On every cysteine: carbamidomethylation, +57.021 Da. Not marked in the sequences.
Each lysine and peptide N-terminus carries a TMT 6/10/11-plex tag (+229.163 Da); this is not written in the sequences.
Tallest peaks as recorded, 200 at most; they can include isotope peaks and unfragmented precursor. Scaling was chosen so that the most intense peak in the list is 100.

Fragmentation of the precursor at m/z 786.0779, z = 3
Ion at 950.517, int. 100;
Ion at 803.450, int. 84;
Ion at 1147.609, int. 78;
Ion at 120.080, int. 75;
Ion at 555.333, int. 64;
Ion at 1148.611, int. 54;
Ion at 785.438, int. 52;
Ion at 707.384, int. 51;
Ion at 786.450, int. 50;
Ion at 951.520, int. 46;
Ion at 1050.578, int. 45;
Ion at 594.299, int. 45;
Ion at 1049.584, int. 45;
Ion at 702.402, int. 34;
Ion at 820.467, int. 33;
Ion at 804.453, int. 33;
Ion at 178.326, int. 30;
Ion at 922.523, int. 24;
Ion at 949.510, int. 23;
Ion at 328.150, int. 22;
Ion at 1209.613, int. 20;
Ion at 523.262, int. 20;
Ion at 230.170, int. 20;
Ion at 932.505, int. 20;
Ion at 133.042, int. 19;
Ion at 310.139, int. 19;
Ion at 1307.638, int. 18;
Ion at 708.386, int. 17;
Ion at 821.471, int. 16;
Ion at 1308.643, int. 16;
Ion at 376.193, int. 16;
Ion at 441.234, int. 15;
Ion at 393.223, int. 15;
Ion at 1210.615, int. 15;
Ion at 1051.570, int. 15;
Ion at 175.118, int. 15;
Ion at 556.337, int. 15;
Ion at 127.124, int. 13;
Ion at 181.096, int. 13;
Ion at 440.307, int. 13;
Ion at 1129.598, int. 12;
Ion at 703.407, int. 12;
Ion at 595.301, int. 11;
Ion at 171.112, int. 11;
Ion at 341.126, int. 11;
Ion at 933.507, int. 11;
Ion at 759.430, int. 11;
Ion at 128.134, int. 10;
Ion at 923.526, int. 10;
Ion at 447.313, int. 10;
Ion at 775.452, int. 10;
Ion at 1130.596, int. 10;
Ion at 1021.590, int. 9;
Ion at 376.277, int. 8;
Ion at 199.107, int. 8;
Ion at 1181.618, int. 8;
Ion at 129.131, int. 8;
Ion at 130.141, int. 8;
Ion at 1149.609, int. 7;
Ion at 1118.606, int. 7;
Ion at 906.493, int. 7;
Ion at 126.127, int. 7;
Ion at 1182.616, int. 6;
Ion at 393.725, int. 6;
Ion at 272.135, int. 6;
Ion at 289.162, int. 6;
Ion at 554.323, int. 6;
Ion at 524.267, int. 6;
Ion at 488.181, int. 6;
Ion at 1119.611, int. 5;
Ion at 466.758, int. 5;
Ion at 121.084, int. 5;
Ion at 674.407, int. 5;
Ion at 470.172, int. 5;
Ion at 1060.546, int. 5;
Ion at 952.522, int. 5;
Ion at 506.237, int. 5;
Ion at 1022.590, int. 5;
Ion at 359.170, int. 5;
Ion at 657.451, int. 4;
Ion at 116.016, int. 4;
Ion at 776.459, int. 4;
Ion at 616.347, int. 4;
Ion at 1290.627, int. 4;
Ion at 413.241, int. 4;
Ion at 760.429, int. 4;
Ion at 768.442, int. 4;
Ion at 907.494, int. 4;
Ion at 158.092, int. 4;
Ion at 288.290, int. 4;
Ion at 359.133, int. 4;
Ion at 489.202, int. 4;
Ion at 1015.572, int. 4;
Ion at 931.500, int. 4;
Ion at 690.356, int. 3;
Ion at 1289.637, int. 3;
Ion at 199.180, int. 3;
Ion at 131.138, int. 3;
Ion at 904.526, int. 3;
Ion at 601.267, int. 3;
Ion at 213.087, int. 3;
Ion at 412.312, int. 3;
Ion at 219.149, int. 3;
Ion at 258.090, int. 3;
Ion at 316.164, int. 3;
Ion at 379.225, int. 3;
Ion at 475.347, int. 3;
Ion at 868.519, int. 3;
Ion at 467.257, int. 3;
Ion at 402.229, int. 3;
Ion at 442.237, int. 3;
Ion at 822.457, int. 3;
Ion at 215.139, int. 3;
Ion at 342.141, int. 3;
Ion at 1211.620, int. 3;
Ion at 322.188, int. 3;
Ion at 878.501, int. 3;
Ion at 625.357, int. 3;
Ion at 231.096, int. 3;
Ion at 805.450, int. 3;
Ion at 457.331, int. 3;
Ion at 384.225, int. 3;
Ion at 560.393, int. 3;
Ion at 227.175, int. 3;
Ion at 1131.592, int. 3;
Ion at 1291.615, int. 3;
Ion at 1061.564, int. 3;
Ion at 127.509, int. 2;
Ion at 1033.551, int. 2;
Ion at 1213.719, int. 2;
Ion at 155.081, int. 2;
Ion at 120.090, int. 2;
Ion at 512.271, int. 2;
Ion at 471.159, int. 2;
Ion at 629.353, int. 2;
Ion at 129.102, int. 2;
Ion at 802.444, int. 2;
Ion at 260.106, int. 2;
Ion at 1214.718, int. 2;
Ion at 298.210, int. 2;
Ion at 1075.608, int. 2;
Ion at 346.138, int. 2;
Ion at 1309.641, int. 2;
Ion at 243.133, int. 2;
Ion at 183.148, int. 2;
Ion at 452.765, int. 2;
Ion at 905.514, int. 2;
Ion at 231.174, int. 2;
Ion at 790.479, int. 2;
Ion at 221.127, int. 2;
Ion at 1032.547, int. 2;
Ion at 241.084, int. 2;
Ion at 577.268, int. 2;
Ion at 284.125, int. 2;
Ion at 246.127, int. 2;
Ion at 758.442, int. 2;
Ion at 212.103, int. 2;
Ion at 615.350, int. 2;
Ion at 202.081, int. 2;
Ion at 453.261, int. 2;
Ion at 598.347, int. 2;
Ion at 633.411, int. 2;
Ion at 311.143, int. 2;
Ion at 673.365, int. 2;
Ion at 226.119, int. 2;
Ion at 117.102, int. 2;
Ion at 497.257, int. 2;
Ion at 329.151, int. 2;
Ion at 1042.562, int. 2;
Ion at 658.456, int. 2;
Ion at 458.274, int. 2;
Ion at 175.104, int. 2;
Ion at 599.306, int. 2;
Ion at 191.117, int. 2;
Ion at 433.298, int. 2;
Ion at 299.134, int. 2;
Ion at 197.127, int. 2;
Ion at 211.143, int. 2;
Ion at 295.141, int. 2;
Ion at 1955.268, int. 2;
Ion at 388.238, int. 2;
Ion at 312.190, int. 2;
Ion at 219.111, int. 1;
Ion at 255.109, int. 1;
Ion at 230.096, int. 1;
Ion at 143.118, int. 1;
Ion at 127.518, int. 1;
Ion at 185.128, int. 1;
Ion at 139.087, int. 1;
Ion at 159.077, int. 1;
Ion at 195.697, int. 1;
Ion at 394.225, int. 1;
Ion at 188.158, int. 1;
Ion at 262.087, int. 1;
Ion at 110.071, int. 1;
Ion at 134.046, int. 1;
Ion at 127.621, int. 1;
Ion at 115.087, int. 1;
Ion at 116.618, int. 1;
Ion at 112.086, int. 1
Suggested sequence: PLDFTFVCPTEIIAFSNR
Reliability: confident
Calculated mass: 2355.2136 Da; Precursor error: -0.7 ppm; Protein match: Peroxiredoxin-2 (PRDX2, P32119); Residues: 44-61; Specificity: one end was not made by the enzyme; Stretches of unproven order: P1-L2, P9-T10
Peak identities:
| m/z | ion |
|---|---|
| 112.086 | immonium R-NH3 |
| 120.080 | immonium F |
| 121.084 | immonium F iso1 |
| 126.127 | tag reporter |
| 127.124 | tag reporter |
| 128.134 | tag reporter |
| 129.131 | tag reporter |
| 130.141 | tag reporter |
| 131.138 | tag reporter |
| 133.042 | immonium C(cam) |
| 134.046 | immonium C(cam) iso1 |
| 158.092 | y1-NH3+ |
| 171.112 | int(PT-CO) |
| 175.118 | y1+ |
| 181.096 | int(PT-H2O) |
| 185.128 | int(IA) |
| 191.117 | int(AF-CO) |
| 199.107 | int(PT) |
| 199.180 | int(II-CO) |
| 202.081 | int(SN) |
| 213.087 | int(TE-H2O) |
| 215.139 | int(EI-CO) |
| 219.111 | int(AF) |
| 227.175 | int(II) |
| 230.096 | int(CP-CO) |
| 230.170 | tag ion |
| 231.096 | int(TE) |
| 231.174 | tag ion iso1 |
| 243.133 | int(EI) |
| 258.090 | int(CP) |
| 260.106 | int(VC) |
| 272.135 | y2-NH3+ |
| 289.162 | y2+ |
| 298.210 | int(IIA) |
| 310.139 | int(PTE-H2O) |
| 311.143 | int(PTE-H2O) iso1 |
| 328.150 | int(PTE) |
| 329.151 | int(PTE) iso1 |
| 359.170 | y3-NH3+ |
| 376.193 | y3+ |
| 412.312 | a2+ |
| 440.307 | b2+ |
| 441.234 | int(PTEI) |
| 442.237 | int(PTEI) iso1 |
| 488.181 | int(CPTE) |
| 506.237 | y4-NH3+ |
| 523.262 | y4+ |
| 524.267 | y4+ iso1 |
| 555.333 | b3+ |
| 556.337 | b3+ iso1 |
| 577.268 | y5-NH3+ |
| 594.299 | y5+ |
| 595.301 | y5+ iso1 |
| 625.357 | int(PTEIIA) |
| 674.407 | a4+ |
| 690.356 | y6-NH3+ |
| 702.402 | b4+ |
| 703.407 | b4+ iso1 |
| 707.384 | y6+ |
| 708.386 | y6+ iso1 |
| 775.452 | a5+ |
| 776.459 | a5+ iso1 |
| 803.450 | b5+ |
| 804.453 | b5+ iso1 |
| 805.450 | b5+ iso2 |
| 820.467 | y7+ |
| 821.471 | y7+ iso1 |
| 922.523 | a6+ |
| 923.526 | a6+ iso1 |
| 931.500 | y8-H2O+ |
| 932.505 | b6-H2O+ |
| 933.507 | b6-H2O+ iso1 |
| 949.510 | y8+ |
| 950.517 | b6+ |
| 951.520 | b6+ iso1 |
| 952.522 | b6+ iso2 |
| 1021.590 | a7+ |
| 1022.590 | a7+ iso1 |
| 1032.547 | y9-H2O+ |
| 1033.551 | y9-H2O+ iso1 |
| 1049.584 | b7+ |
| 1129.598 | y10-H2O+ |
| 1130.596 | y10-H2O+ iso1 |
| 1131.592 | y10-H2O+ iso2 |
| 1147.609 | y10+ |
| 1148.611 | y10+ iso1 |
| 1149.609 | y10+ iso2 |
| 1181.618 | a8+ |
| 1182.616 | a8+ iso1 |
| 1209.613 | b8+ |
| 1210.615 | b8+ iso1 |
| 1211.620 | b8+ iso2 |
| 1289.637 | y11-H2O+ |
| 1307.638 | y11+ |
| 1308.643 | y11+ iso1 |
| 1309.641 | y11+ iso2 |

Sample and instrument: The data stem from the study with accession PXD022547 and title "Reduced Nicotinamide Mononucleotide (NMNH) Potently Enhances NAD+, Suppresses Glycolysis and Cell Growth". Sample source (organism): Homo sapiens. Recorded for this sample: material: cultured cells. Proteins were digested with trypsin. Mass spectrometer Orbitrap Fusion Lumos, fragmentation HCD.